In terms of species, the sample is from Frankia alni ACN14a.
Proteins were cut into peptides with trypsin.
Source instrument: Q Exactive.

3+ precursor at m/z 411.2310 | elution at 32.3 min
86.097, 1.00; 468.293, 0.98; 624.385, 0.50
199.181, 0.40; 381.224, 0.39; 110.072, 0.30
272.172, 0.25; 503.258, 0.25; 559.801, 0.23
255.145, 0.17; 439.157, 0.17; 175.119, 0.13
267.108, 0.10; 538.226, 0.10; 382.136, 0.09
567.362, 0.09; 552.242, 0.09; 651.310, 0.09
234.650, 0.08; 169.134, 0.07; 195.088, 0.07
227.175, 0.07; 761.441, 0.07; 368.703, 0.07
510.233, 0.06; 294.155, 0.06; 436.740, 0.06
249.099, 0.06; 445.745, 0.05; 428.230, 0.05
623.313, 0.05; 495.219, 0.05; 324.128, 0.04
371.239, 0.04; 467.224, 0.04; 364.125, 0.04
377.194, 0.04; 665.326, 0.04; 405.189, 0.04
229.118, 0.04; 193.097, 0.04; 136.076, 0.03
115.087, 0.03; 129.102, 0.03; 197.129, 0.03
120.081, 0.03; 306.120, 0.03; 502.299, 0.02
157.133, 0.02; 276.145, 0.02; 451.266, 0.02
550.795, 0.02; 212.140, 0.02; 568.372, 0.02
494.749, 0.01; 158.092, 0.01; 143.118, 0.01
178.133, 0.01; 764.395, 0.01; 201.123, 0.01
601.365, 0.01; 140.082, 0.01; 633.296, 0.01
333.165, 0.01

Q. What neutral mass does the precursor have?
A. 1230.671 Da = 3 × (m/z − 1.00728).

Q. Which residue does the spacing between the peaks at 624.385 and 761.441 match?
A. Taking the difference yields 137.056, in agreement with histidine (H), residue mass 137.059.

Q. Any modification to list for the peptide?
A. No, there is none to report.

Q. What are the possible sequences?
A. LLDEHGVPVPR
Chance of being right: 99%

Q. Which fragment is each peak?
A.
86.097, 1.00 imm. L/I; 468.293, 0.98 y4; 624.385, 0.50 y6
199.181, 0.40 a2; 381.224, 0.39 y7++; 110.072, 0.30 imm. H
272.172, 0.25 y2; 503.258, 0.25 y9++; 559.801, 0.23 y10++
255.145, 0.17 y2-NH3; 439.157, 0.17 internal DEHG; 175.119, 0.13 y1
267.108, 0.10 internal EH; 538.226, 0.10 none; 382.136, 0.09 internal DEH
567.362, 0.09 y5; 552.242, 0.09 none; 651.310, 0.09 none
234.650, 0.08 y4++; 169.134, 0.07 internal VP-CO; 195.088, 0.07 internal HG
227.175, 0.07 b2; 761.441, 0.07 y7; 368.703, 0.07 none
510.233, 0.06 none; 294.155, 0.06 internal HGV; 436.740, 0.06 y8-H2O++
249.099, 0.06 internal EH-H2O; 445.745, 0.05 y8++; 428.230, 0.05 none
623.313, 0.05 none; 495.219, 0.05 internal LDEH; 324.128, 0.04 internal EHG
371.239, 0.04 y3; 467.224, 0.04 none; 364.125, 0.04 internal DEH-H2O
377.194, 0.04 none; 665.326, 0.04 b6; 405.189, 0.04 none
229.118, 0.04 internal LD; 193.097, 0.04 none; 136.076, 0.03 none
115.087, 0.03 none; 129.102, 0.03 none; 197.129, 0.03 internal VP
120.081, 0.03 none; 306.120, 0.03 internal EHG-H2O; 502.299, 0.02 none
157.133, 0.02 none; 276.145, 0.02 none; 451.266, 0.02 y4-NH3
550.795, 0.02 y10-H2O++; 212.140, 0.02 none; 568.372, 0.02 none
494.749, 0.01 y9-NH3++; 158.092, 0.01 y1-NH3; 143.118, 0.01 none
178.133, 0.01 none; 764.395, 0.01 b7; 201.123, 0.01 internal LD-CO
601.365, 0.01 none; 140.082, 0.01 none; 633.296, 0.01 none
333.165, 0.01 b6++

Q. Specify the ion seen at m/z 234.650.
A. Peak m/z 234.650 -> y4++: the last 4 residues (PVPR), charge 2+.

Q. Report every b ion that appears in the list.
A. b2, b6 and b7.

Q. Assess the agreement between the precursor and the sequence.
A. The mass error is -0.7 ppm, as the calculated m/z is 411.2313.